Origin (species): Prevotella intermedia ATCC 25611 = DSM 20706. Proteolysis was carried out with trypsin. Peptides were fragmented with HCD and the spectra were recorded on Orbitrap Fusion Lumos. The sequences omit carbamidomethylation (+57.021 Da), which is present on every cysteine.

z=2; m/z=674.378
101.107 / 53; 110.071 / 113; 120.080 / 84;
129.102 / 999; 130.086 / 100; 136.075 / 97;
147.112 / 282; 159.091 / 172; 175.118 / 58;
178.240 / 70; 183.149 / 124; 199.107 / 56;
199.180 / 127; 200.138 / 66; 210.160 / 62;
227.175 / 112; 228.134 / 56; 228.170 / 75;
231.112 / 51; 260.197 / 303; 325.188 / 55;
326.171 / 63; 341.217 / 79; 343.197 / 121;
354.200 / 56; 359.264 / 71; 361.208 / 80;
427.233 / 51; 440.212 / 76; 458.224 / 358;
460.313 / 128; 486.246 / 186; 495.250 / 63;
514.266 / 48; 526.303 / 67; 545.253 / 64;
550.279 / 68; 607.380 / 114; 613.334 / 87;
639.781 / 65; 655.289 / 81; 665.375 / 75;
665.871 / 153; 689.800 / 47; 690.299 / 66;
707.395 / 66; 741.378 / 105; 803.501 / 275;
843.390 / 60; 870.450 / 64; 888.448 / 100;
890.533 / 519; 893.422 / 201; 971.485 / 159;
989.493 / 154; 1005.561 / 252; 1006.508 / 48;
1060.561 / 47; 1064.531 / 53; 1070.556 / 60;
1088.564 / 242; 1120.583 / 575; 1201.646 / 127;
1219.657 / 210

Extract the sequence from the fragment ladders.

Converting the precursor at m/z 674.378 (2+) to neutral mass gives 1346.741 Da.

Reading the y ions from the C-terminus, with water plus a proton (19.018) as the start:
y1 147.112: +128.094 = K
y2 260.197: +113.085 = L/I
y3 359.264: +99.067 = V
y4 460.313: +101.049 = T
y5 607.380: +147.067 = F
y7 803.501: +196.121 = a mass that would fit P + V
y8 890.533: +87.032 = S
y9 1005.561: +115.028 = a mass that would fit D
y10 1120.583: +115.022 = D
y11 1219.657: +99.074 = V
From the final y ion to the whole peptide (MH+): 128.09 = K

The b series is read from the N-terminus and starts from a proton (1.007):
b2 228.170: +227.163 = a mass that would fit K + V
b3 343.197: +115.027 = D
b4 458.224: +115.027 = a mass that would fit D
b5 545.253: +87.029 = S
b7 741.378: +196.125 = a mass that would fit P + V
b8 888.448: +147.070 = F
b9 989.493: +101.045 = T
b10 1088.564: +99.071 = V
b11 1201.646: +113.082 = L/I
Between the last b ion and the whole peptide (MH+ - H2O): 128.09 = K

What the steps support is KVD<gap 115.027>S<gap 196.125>FTVLK; they leave the rest open. L is written for L/I.

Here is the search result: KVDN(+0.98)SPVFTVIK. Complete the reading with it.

115.027 = N(+0.98) (calculated 115.027)
196.125 = PV (calculated 196.121)
Peptide mass: 1346.745 Da (calculated).

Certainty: 99%
What each peak is: 129.102 [y1-H2O+], 1120.583 [y10+], 890.533 [y8+], 458.224 [b4+], 260.197 [y2+], 147.112 [y1+], 803.501 [y7+], 1005.561 [y9+], 1088.564 [b10+], 1219.657 [y11+], 486.246 [b9-H2O++], 971.485 [b9-H2O+], 989.493 [b9+], 665.871 [p-NH3++], 460.313 [y4+], 1201.646 [b11+], 343.197 [b3+], 607.380 [y5+], 741.378 [b7+], 130.086 [y1-NH3+], 888.448 [b8+], 120.080 [immonium F], 440.212 [b4-H2O+], 665.375 [p-H2O++], 228.170 [b2+], 359.264 [y3+], 545.253 [b5+], 326.171 [b3-NH3+], 495.250 [b9++], 210.160 [b2-H2O+], 1070.556 [b10-H2O+], 325.188 [b3-H2O+], 101.107 [a1+], 1060.561 [a10+]